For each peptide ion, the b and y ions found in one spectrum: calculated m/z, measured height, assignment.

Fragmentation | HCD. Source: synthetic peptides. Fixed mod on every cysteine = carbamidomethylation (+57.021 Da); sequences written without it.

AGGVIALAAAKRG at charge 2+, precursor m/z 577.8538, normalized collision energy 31
129.066 | 3% <b2>
186.087 | 11% <b3>
232.140 | 4% <y2>
285.156 | 63% <b4>
343.719 | 4% <y7++>
360.235 | 4% <y3>
379.238 | 10% <y8++>
398.240 | 23% <b5>
431.272 | 13% <y4>
435.780 | 35% <y9++>
469.277 | 26% <b6>
485.314 | 5% <y10++>
502.310 | 30% <y5>
513.825 | 13% <y11++>
542.335 | 12% <y12++>
573.347 | 65% <y6>
582.361 | 8% <b7>
653.398 | 4% <b8>
686.431 | 62% <y7>
724.435 | 1% <b9>
757.468 | 100% <y8>
795.472 | 1% <b10>
870.552 | 61% <y9>
969.620 | 2% <y10>

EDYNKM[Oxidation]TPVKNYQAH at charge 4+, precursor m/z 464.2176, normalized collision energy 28
156.077 | 37% <y1>
227.114 | 13% <y2>
245.077 | 4% <b2>
259.622 | 3% <y4++>
316.643 | 4% <y5++>
319.503 | 17% <y8+++>
355.172 | 5% <y3>
380.690 | 11% <y6++>
430.225 | 13% <y7++>
444.896 | 5% <y11+++>
446.212 | 2% <b11+++>
478.751 | 100% <y8++>
482.910 | 13% <y12+++>
518.236 | 8% <y4>
529.275 | 13% <y9++>
537.265 | 15% <y13+++>
575.607 | 9% <y14+++>
602.793 | 3% <y10++>
632.279 | 23% <y5>
666.840 | 3% <y11++>
723.862 | 2% <y12++>
760.374 | 12% <y6>
859.442 | 2% <y7>

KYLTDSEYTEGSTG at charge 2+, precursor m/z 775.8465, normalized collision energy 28
177.087 | 100% <y2>
264.119 | 12% <y3>
292.166 | 10% <b2>
321.140 | 8% <y4>
405.250 | 20% <b3>
450.183 | 12% <y5>
506.297 | 12% <b4>
551.231 | 18% <y6>
615.780 | 5% <b10++>
621.324 | 12% <b5>
644.291 | 20% <b11++>
687.807 | 10% <b12++>
708.356 | 5% <b6>
837.399 | 45% <b7>
1000.462 | 62% <b8>
1101.510 | 55% <b9>
1230.552 | 43% <b10>
1287.574 | 38% <b11>
1374.606 | 22% <b12>